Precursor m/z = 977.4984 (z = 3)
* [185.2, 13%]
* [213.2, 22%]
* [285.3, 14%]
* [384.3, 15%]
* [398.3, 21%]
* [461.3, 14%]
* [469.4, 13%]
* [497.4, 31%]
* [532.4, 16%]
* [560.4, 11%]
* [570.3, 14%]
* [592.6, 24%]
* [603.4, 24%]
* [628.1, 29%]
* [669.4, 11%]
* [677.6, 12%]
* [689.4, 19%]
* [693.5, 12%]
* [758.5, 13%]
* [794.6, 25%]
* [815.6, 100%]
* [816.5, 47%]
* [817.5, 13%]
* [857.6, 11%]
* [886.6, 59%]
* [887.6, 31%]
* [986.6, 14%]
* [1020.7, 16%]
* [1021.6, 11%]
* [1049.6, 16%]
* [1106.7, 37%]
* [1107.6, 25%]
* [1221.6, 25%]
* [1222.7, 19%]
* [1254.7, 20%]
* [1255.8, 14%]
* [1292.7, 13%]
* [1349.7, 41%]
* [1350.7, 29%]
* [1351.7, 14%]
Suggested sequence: VIVGGAPVTPEYAVEVGADGYAPDAGSAAVK (99%)
Elemental formula: C131H204N32O44 | Calculated mass: 2929.4709 Da | Mass error: +0.8 ppm | Matched intensity: 78% | Bond coverage: 16 of 30 | Stretches of unproven order: V1-I2, V3-A6, P7-V8, P10-Y12, E15-V16, P23-D24, G26-K31
Labelled peaks: 185.2 is a2+, 213.2 is b2+, 469.4 is a6+, 497.4 is b6+, 532.4 is y6+, 592.6 is b12++, 603.4 is y7+, 628.1 is b13++, 677.6 is b14++, 693.5 is b8+, 794.6 is b9+, 815.6 is y9+, 816.5 is y9+ iso1, 886.6 is y10+, 887.6 is y10+ iso1, 1020.7 is b11+ or y21++, 1049.6 is y11+, 1106.7 is y12+, 1107.6 is y12+ iso1, 1221.6 is y13+, 1222.7 is y13+ iso1, 1254.7 is b13+, 1255.8 is b13+ iso1, 1292.7 is y14+, 1349.7 is y15+, 1350.7 is y15+ iso1

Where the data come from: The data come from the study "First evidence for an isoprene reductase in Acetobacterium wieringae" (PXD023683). Sample details: organism: enrichment culture (Acetobacterium wieringae and Comamonas sp.); material: cells; medium: H2/bicarbonate minimal medium; treatment: isoprene; time: 10 days. The proteins were cleaved with trypsin. Instrument used: Orbitrap Fusion Lumos. Fragmentation used: HCD. Fragments were measured at unit resolution, so match them within 0.5 m/z.